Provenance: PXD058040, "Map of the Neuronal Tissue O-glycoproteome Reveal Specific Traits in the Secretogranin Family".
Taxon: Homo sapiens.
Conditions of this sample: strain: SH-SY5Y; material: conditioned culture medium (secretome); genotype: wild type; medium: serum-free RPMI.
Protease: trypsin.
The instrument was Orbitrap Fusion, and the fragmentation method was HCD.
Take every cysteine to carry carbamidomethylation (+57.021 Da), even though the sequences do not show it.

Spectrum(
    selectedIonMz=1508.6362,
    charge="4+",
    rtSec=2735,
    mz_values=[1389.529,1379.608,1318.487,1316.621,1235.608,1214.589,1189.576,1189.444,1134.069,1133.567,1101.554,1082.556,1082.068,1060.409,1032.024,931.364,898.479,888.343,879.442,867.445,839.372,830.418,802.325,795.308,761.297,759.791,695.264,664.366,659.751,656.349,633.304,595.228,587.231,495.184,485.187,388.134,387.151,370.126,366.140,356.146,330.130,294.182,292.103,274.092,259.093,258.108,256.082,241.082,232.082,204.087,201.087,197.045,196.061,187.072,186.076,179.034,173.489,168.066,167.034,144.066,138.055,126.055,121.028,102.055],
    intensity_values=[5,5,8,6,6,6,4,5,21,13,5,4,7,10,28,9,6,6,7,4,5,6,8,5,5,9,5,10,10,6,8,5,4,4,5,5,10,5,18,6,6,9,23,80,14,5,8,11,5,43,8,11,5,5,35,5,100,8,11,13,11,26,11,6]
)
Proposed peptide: unidentified
Precursor neutral mass: 6030.516 Da